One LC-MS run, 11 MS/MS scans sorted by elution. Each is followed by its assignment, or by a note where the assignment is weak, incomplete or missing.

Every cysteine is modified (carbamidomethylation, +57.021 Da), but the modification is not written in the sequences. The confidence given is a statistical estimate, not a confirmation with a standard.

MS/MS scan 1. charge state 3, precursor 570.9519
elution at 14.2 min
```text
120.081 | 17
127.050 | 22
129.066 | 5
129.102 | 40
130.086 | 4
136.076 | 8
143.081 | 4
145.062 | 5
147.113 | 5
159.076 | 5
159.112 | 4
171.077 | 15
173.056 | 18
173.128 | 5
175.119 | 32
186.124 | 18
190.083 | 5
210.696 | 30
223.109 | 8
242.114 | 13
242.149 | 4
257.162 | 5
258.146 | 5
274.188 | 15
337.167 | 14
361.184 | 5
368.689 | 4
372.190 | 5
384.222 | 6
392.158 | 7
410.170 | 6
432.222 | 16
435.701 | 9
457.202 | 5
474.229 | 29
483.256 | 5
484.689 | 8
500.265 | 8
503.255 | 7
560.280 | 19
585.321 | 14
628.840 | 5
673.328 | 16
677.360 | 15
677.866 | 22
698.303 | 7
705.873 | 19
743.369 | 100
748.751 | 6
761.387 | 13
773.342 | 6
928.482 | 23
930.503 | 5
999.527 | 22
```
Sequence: GDQGPSGLAGKP[+15.9949]GVP[+15.9949]GER
P(correct): 0.70
Alternatives: another sequence or form 0.30
Fragment matches: 175.119 [y1 +R] | 361.184 [y3 +GE] | 474.229 [y4 +P[+15.9949]] | 743.369 [y7 +P[+15.9949]GV] | 372.190 [y7++] | 928.482 [y9 +GK] | 999.527 [y10 +A] | 500.265 [y10++] | 585.321 [y12++ +GL] | 628.840 [y13++ +S] | 677.360 [y14++ +P] | 705.873 [y15++ +G] | 173.056 [b2 +GD] | 457.202 [y4-NH3] | 761.387 [y16-NH3++] | 145.062 [a2] | 129.066 [int(AG)] | 143.081 [int(P[+15.9949]G-CO)] | 171.077 [int(P[+15.9949]G)] | 186.124 [int(GK)] | 242.114 [int(GPS)] | 242.149 [int(KP[+15.9949])] | 257.162 [int(AGK)] | 258.146 [int(SGL)] | 483.256 [int(PSGLAG)] | 677.866 [y14++ isotope]

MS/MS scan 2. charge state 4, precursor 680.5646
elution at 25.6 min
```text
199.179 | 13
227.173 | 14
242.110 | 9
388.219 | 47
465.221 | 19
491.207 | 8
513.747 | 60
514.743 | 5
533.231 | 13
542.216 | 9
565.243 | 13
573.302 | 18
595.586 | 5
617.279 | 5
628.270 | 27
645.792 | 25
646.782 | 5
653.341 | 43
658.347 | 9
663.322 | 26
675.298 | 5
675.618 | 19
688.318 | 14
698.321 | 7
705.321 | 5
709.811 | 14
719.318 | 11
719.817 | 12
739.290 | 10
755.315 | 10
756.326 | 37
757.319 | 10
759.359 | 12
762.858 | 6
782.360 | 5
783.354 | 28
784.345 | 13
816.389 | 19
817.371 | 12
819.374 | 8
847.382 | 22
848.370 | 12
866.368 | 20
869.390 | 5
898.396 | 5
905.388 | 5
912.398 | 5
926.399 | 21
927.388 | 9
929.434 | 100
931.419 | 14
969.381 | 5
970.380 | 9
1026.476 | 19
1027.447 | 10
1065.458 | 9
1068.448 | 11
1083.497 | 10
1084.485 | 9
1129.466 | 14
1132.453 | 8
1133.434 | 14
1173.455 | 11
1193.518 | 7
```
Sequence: GAP[+15.9949]GDRGEP[+15.9949]GPP[+15.9949]GPAGFAGPP[+15.9949]GADGQP[+15.9949]GAK
P(correct): 0.70
Alternatives: another sequence or form 0.30
Fragment matches: 388.219 [y4] | 573.302 [y6 +GQ] | 688.318 [y7 +D] | 759.359 [y8 +A] | 816.389 [y9 +G] | 929.434 [y10 +P[+15.9949]] | 465.221 [y10++] | 1026.476 [y11 +P] | 513.747 [y11++] | 1083.497 [y12 +G] | 242.110 [b3 +GAP[+15.9949]] | 756.326 [b8] | 869.390 [b9 +P[+15.9949]] | 926.399 [b10 +G] | 1193.518 [b13 +PP[+15.9949]G] | 645.792 [b14++ +P] | 709.811 [b16++ +AG] | 783.354 [b17++ +F] | 847.382 [b19++ +AG] | 912.398 [y10-NH3] | 739.290 [b8-NH3] | 1065.458 [b24-NH3++] | 898.396 [a10] | 628.270 [int(P[+15.9949]GDRGE)]

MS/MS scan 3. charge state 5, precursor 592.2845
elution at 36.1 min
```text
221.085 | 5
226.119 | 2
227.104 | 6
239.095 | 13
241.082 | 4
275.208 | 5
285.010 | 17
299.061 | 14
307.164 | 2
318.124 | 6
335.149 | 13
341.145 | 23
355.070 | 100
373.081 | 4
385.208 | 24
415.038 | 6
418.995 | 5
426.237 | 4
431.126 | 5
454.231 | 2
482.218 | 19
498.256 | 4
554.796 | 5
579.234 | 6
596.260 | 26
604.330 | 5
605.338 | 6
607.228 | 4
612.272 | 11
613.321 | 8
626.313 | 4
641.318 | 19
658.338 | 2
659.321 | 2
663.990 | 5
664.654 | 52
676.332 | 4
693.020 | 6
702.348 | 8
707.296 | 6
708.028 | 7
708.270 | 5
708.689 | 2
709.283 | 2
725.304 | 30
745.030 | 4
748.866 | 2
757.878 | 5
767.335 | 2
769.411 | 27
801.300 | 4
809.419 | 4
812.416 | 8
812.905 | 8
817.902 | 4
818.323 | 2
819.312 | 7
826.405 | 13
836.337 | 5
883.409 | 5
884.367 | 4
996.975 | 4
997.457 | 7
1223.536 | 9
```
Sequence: SRYPHKPEINSTTHPGADLQENFCR as its M+3 isotope
P(correct): 0.50
Alternatives: SRYPHKPEIN[+0.9840]STTHPGADLQENFCR as its M+2 isotope 0.30; SRYPHKPEINSTTHPGADLQ[+0.9840]ENFCR as its M+2 isotope 0.10
Either deamidation, or the instrument picked a heavier isotope.
Fragment matches, taking the likeliest candidate: 335.149 [y2 +CR] | 482.218 [y3 +F] | 596.260 [y4 +N] | 725.304 [y5 +E] | 641.318 [b5] | 769.411 [b6 +K] | 385.208 [b6++] | 498.256 [b8++ +PE] | 554.796 [b9++ +I] | 318.124 [y2-NH3] | 579.234 [y4-NH3] | 707.296 [y5-H2O] | 708.270 [y5-NH3] | 836.337 [y6-NH3] | 613.321 [a5] | 226.119 [int(PGA)] | 341.145 [int(PGAD)] | 454.231 [int(PEIN)]

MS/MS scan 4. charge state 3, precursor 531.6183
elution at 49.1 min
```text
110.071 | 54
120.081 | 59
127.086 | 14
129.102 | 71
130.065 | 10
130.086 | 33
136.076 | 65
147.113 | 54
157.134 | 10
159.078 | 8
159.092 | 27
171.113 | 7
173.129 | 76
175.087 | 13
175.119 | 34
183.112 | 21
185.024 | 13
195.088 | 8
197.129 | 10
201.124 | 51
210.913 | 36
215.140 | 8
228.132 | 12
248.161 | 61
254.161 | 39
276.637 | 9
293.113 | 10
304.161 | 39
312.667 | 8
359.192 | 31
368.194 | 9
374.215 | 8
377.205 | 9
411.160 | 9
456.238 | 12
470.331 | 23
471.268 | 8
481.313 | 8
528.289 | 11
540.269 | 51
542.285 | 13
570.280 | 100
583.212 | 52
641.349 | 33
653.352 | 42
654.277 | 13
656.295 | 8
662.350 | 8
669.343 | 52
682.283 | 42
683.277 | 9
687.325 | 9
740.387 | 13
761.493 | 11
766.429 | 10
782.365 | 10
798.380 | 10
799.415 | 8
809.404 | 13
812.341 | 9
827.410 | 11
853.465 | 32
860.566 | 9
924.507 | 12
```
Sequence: RP[+15.9949]WNVASLIYETK
P(correct): 0.40
Alternatives: RPW[+15.9949]NVASLIYETK 0.30; another sequence or form 0.30
Same sequence; the site is what is uncertain.
Fragment matches, taking the likeliest candidate: 147.113 [y1 +K] | 248.161 [y2 +T] | 377.205 [y3 +E] | 540.269 [y4 +Y] | 653.352 [y5 +I] | 766.429 [y6 +L] | 853.465 [y7 +S] | 924.507 [y8 +A] | 662.350 [y11++ +WNV] | 456.238 [b3 +RP[+15.9949]W] | 570.280 [b4 +N] | 669.343 [b5 +V] | 740.387 [b6 +A] | 827.410 [b7 +S] | 129.102 [y1-H2O] | 130.086 [y1-NH3] | 359.192 [y3-H2O] | 276.637 [b4-H2O++] | 809.404 [b7-H2O] | 542.285 [a4] | 641.349 [a5] | 159.078 [int(AS)] | 171.113 [int(VA)] | 173.129 [int(SL-CO)] | 183.112 [int(SL-H2O)] | 201.124 [int(SL)] | 293.113 [int(YE)] | 136.076 [immonium Y] | 159.092 [immonium W]

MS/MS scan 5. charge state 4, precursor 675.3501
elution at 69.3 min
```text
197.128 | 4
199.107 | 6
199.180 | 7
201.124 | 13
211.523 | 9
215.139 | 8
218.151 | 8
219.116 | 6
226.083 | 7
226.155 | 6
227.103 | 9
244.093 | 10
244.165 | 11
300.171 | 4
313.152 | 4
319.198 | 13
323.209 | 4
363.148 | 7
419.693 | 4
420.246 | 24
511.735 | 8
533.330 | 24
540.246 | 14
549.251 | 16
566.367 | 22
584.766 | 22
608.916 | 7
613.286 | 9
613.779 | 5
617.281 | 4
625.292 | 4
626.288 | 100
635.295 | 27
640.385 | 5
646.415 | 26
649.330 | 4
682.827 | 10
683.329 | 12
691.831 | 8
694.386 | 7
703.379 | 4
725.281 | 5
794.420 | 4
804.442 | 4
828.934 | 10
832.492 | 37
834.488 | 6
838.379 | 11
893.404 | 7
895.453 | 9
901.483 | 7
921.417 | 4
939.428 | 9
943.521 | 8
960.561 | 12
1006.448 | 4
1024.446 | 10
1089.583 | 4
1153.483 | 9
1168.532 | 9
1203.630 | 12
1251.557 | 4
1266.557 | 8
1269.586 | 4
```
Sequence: M[+15.9949]VSHHN[+0.9840]LTTGATLINEQWLLTTAK as its M+2 isotope
P(correct): 0.55
Alternatives: M[+15.9949]VSHHNLTTGATLINEQWLLTTAK as its M+3 isotope 0.25; M[+15.9949]VSHHNLTTGATLIN[+0.9840]EQWLLTTAK as its M+2 isotope 0.05
Either deamidation, or the instrument picked a heavier isotope.
Fragment matches, taking the likeliest candidate: 218.151 [y2 +AK] | 319.198 [y3 +T] | 420.246 [y4 +T] | 533.330 [y5 +L] | 646.415 [y6 +L] | 832.492 [y7 +W] | 960.561 [y8 +Q] | 1089.583 [y9 +E] | 1203.630 [y10 +N] | 201.124 [y2-NH3] | 943.521 [y8-NH3] | 227.103 [b4-H2O++] | 625.292 [b12-H2O++] | 219.116 [a2]

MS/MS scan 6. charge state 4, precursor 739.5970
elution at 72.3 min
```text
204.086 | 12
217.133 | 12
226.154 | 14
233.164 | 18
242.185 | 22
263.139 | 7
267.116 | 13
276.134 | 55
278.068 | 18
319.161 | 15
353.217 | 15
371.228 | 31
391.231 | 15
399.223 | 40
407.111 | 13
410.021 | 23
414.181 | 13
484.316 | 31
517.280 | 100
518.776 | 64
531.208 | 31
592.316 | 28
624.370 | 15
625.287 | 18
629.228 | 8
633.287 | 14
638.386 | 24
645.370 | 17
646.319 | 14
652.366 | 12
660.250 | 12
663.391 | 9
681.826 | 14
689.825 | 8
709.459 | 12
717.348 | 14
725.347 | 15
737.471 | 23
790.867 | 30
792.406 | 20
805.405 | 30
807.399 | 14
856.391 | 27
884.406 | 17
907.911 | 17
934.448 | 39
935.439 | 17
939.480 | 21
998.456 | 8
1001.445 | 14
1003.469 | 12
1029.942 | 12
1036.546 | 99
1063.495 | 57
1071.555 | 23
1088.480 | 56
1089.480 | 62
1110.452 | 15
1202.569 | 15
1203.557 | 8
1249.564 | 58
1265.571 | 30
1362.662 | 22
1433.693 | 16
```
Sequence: LKELPGVCN[+0.9840]ETMM[+15.9949]ALWEECKPCLK as its M+2 isotope
P(correct): 0.70
Alternatives: LKELPGVCNETMM[+15.9949]ALWEECKPCLK as its M+3 isotope 0.20
Either deamidation, or the instrument picked a heavier isotope.
Fragment matches, taking the likeliest candidate: 517.280 [y4] | 645.370 [y5 +K] | 805.405 [y6 +C] | 934.448 [y7 +E] | 1063.495 [y8 +E] | 1249.564 [y9 +W] | 625.287 [y9++] | 1362.662 [y10 +L] | 681.826 [y10++] | 1433.693 [y11 +A] | 717.348 [y11++] | 790.867 [y12++ +M[+15.9949]] | 856.391 [y13++ +M] | 242.185 [b2 +LK] | 371.228 [b3 +E] | 484.316 [b4 +L] | 638.386 [b6 +PG] | 353.217 [b3-H2O] | 1001.445 [b17-H2O++] | 414.181 [int(PGVC)]

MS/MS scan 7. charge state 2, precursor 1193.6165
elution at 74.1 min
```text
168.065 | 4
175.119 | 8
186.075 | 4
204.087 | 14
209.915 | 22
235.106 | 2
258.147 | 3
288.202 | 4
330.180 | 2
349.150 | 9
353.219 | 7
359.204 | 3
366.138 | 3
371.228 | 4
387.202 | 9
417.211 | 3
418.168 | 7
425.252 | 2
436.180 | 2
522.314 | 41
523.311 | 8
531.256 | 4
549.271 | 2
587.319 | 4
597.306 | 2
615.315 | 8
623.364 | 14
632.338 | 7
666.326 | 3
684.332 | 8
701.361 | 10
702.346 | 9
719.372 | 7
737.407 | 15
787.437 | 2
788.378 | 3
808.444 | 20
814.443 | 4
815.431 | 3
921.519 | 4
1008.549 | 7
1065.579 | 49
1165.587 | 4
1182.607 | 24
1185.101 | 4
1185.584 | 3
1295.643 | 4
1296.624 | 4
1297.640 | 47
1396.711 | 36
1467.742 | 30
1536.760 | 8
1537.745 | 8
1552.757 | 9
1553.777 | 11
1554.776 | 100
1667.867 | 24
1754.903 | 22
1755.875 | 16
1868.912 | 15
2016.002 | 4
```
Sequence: LGLSFNSISAVDN[+0.9840]GSLANTPHLR as its M+2 isotope
P(correct): 0.90
Fragment matches: 175.119 [y1 +R] | 288.202 [y2 +L] | 522.314 [y4 +PH] | 623.364 [y5 +T] | 737.407 [y6 +N] | 808.444 [y7 +A] | 921.519 [y8 +L] | 1008.549 [y9 +S] | 1065.579 [y10 +G] | 1295.643 [y12 +DN[+0.9840]] | 1552.757 [y15 +SAV] | 371.228 [b4] | 632.338 [b6 +FN] | 719.372 [b7 +S] | 353.219 [b4-H2O] | 615.315 [b6-NH3] | 701.361 [b7-H2O] | 702.346 [b7-NH3] | 814.443 [b8-H2O] | 815.431 [b8-NH3] | 258.147 [int(GLS)] | 349.150 [int(SFN)] | 436.180 [int(SFNS)]

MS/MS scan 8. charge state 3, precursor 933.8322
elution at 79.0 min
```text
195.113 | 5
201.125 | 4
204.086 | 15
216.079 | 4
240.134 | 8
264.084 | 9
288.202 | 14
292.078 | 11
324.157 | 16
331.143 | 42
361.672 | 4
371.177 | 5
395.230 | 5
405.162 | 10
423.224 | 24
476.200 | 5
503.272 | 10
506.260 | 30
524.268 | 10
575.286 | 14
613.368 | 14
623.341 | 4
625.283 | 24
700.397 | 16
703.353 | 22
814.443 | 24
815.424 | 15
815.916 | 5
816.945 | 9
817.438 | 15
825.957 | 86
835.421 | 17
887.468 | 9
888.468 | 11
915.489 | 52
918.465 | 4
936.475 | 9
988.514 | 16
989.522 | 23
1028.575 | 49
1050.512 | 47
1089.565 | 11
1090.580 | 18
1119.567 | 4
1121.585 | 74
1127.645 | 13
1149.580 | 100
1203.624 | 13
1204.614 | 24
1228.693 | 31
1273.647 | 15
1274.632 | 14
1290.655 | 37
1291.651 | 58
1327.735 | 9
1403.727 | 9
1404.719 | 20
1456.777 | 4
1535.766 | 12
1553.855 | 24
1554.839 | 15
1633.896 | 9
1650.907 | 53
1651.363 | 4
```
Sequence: RSNYTPITNVPPEVTVLTNSPVELR as its M+3 isotope
P(correct): 0.85
Alternatives: RSN[+0.9840]YTPITNVPPEVTVLTNSPVELR as its M+2 isotope 0.10; RSNYTPITN[+0.9840]VPPEVTVLTNSPVELR as its M+2 isotope 0.05
Either deamidation, or the instrument picked a heavier isotope.
Fragment matches, taking the likeliest candidate: 288.202 [y2 +LR] | 613.368 [y5 +PVE] | 700.397 [y6 +S] | 814.443 [y7 +N] | 915.489 [y8 +T] | 1028.575 [y9 +L] | 1127.645 [y10 +V] | 1228.693 [y11 +T] | 1553.855 [y14 +PEV] | 1650.907 [y15 +P] | 825.957 [y15++] | 524.268 [b9++] | 1633.896 [y15-NH3] | 816.945 [y15-H2O++] | 817.438 [y15-NH3++] | 324.157 [int(PPE)] | 423.224 [int(VPPE)] | 623.341 [int(PPEVTV)]

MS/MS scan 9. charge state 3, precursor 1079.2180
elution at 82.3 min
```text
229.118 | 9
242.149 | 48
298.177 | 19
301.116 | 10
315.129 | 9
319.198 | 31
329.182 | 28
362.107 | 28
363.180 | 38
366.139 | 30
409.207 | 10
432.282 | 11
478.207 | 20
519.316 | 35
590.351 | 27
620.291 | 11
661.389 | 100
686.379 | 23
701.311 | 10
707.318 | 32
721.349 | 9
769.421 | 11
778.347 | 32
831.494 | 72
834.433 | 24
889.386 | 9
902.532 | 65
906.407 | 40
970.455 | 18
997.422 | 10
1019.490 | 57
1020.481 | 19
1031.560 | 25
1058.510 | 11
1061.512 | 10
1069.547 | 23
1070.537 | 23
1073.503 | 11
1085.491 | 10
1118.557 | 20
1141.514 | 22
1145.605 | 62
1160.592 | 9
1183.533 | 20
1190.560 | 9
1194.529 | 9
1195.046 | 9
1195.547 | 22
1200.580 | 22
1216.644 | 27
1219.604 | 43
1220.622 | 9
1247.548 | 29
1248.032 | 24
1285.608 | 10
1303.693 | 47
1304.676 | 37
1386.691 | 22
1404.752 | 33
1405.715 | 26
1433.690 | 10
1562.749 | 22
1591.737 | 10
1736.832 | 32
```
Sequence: IQSPLFTLDANADIGNGTTSANEAGIAASITAK as its M+3 isotope
P(correct): 0.60
Alternatives: IQSPLFTLDANADIGN[+0.9840]GTTSANEAGIAASITAK as its M+2 isotope 0.40
Either deamidation, or the instrument picked a heavier isotope.
Fragment matches, taking the likeliest candidate: 319.198 [y3 +TAK] | 432.282 [y4 +I] | 519.316 [y5 +S] | 590.351 [y6 +A] | 661.389 [y7 +A] | 831.494 [y9 +GI] | 902.532 [y10 +A] | 1031.560 [y11 +E] | 1145.605 [y12 +N] | 1216.644 [y13 +A] | 1303.693 [y14 +S] | 242.149 [b2 +IQ] | 329.182 [b3 +S] | 686.379 [b6 +PLF] | 1386.691 [b13] | 409.207 [b4-NH3] | 769.421 [b7-H2O] | 1069.547 [b10-NH3] | 229.118 [int(LD)] | 298.177 [int(SPL)] | 301.116 [int(DAN)] | 315.129 [int(ANE)]

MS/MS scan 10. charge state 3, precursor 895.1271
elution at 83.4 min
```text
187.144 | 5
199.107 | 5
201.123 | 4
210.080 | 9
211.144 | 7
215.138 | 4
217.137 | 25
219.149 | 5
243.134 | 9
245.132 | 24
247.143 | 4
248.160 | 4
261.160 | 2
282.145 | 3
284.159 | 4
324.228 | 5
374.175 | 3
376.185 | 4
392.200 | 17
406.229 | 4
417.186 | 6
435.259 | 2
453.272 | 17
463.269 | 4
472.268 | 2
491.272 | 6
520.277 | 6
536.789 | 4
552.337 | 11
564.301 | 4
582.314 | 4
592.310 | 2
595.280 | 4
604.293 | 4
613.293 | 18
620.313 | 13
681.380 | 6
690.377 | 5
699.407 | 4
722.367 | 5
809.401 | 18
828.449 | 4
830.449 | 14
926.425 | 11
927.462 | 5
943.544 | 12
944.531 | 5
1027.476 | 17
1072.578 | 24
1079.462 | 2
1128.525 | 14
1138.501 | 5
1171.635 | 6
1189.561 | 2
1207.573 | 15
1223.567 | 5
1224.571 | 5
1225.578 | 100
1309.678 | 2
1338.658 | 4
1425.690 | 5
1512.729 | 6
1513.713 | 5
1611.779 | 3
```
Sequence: MLFVEPILEVSSLPTTN[+0.9840]STTNSATK as its M+2 isotope
P(correct): 0.90
Fragment matches: 248.160 [y2 +TK] | 406.229 [y4 +SA] | 520.277 [y5 +N] | 722.367 [y7 +TT] | 809.401 [y8 +S] | 1223.567 [y12] | 245.132 [b2 +ML] | 392.200 [b3 +F] | 491.272 [b4 +V] | 620.313 [b5 +E] | 830.449 [b7 +PI] | 943.544 [b8 +L] | 1072.578 [b9 +E] | 1171.635 [b10 +V] | 604.293 [y6-NH3] | 217.137 [a2] | 324.228 [int(PIL)] | 376.185 [int(FVE)] | 453.272 [int(EPIL)] | 552.337 [int(PILEV)] | 1224.571 [y12 isotope] | 1225.578 [y12 2nd isotope]

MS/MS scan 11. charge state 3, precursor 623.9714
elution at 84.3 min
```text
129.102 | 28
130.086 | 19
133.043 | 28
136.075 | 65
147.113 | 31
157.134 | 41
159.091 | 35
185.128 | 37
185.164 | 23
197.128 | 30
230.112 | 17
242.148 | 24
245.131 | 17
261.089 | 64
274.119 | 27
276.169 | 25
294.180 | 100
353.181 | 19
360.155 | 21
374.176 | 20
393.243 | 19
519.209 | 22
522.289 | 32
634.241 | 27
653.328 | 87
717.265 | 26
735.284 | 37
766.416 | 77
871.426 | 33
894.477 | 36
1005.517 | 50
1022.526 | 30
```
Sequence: LGACN[+0.9840]DTLQQLMEVFK as its M+2 isotope
P(correct): 0.80
Alternatives: LGACNDTLQQLMEVFK as its M+3 isotope 0.10
Either deamidation, or the instrument picked a heavier isotope.
Fragment matches, taking the likeliest candidate: 147.113 [y1 +K] | 294.180 [y2 +F] | 393.243 [y3 +V] | 197.128 [y3++] | 522.289 [y4 +E] | 653.328 [y5 +M] | 766.416 [y6 +L] | 894.477 [y7 +Q] | 1022.526 [y8 +Q] | 242.148 [b3 +LGA] | 129.102 [y1-H2O] | 130.086 [y1-NH3] | 276.169 [y2-H2O] | 1005.517 [y8-NH3] | 245.131 [int(LM)] | 261.089 [int(ME)] | 360.155 [int(MEV)] | 133.043 [immonium C(cam)]

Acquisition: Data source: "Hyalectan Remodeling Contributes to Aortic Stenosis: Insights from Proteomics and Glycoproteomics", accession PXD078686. The sample was obtained from Homo sapiens. The sample: material: aortic valve leaflet; extract: 4 M guanidine hydrochloride extract (core matrisome), deglycosylated. The protease here was trypsin. Tandem mass spectra were obtained on Q Exactive HF by means of HCD fragmentation.